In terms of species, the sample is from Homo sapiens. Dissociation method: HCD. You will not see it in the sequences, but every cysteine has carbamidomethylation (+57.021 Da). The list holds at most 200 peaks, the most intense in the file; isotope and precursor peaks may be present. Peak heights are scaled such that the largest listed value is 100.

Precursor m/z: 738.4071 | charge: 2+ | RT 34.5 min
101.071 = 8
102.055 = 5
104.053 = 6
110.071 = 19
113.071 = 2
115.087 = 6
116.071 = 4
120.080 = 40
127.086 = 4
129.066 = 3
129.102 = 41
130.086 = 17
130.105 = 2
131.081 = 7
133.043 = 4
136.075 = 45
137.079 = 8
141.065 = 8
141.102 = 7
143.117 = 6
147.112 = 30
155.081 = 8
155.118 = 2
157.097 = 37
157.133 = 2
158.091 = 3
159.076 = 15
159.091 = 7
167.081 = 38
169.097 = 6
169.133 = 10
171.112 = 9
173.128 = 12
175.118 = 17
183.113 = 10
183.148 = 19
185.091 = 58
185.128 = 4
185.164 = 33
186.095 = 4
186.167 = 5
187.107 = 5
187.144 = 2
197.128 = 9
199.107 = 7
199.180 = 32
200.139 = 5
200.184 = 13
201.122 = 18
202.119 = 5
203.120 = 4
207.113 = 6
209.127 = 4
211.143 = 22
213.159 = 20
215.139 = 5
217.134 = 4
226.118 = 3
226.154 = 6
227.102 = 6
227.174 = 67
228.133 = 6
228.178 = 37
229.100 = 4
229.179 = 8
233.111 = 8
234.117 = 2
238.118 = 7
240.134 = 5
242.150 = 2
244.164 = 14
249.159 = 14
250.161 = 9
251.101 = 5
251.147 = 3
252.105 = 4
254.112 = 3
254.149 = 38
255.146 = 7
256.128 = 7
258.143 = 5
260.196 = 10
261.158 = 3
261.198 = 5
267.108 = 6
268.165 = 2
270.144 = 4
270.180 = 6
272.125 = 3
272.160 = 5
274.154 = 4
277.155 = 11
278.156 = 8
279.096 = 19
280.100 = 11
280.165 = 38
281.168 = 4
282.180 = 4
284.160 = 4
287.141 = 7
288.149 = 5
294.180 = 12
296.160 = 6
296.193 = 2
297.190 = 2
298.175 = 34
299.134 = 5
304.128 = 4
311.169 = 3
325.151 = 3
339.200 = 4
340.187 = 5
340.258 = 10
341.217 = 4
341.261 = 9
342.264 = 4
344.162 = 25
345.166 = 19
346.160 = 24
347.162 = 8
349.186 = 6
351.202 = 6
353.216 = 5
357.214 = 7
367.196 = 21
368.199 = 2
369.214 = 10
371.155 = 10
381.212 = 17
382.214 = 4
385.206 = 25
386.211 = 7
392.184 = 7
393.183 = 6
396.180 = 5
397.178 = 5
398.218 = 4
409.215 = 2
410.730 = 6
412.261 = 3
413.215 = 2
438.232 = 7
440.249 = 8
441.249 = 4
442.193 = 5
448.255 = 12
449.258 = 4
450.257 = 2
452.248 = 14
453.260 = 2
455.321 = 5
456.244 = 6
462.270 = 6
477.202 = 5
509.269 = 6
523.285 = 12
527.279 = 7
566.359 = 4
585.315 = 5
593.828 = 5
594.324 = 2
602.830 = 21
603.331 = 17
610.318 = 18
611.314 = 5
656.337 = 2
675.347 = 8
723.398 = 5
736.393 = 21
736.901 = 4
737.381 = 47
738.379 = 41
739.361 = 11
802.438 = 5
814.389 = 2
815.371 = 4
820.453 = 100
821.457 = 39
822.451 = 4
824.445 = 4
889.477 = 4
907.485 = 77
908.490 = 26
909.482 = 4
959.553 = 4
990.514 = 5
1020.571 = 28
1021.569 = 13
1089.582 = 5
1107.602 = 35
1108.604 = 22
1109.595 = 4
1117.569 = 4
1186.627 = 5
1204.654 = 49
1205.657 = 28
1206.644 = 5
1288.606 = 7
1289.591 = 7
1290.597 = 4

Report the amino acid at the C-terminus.
Residue: lysine (K).

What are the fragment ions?
147.112: y1 +K, 294.180: y2 +F, 381.212: y3 +S, 452.248: y4 +A, 523.285: y5 +A, 610.318: y6 +S, 723.398: y7 +L, 820.453: y8 +P, 410.730: y8++, 907.485: y9 +S, 1020.571: y10 +L, 1107.602: y11 +S, 1204.654: y12 +P, 602.830: y12++, 159.076: b2 +AS, 272.160: b3 +L, 369.214: b4 +P, 456.244: b5 +S, 129.102: y1-H2O, 130.086: y1-NH3, 277.155: y2-NH3, 802.438: y8-H2O, 889.477: y9-H2O, 1089.582: y11-H2O, 593.828: y12-H2O++, 141.065: b2-H2O, 254.149: b3-H2O, 351.202: b4-H2O, 438.232: b5-H2O, 131.081: a2, 244.164: a3, 341.217: a4, 280.165: int. SLP-H2O, 298.175: int. SLP, 385.206: int. SLPS, 440.249: int. PLSAA, 527.279: int. PLSAAS, 120.080: imm(F), 130.105: y1-H2O 13C, 281.168: int. SLP-H2O 13C, 382.214: y3 13C, 386.211: int. SLPS 13C, 441.249: int. PLSAA 13C, 603.331: y12++ 13C, 821.457: y8 13C, 908.490: y9 13C, 1021.569: y10 13C, 1108.604: y11 13C, 1205.657: y12 13C

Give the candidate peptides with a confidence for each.
ASLPSLSPLSAASFK - near certain, 99%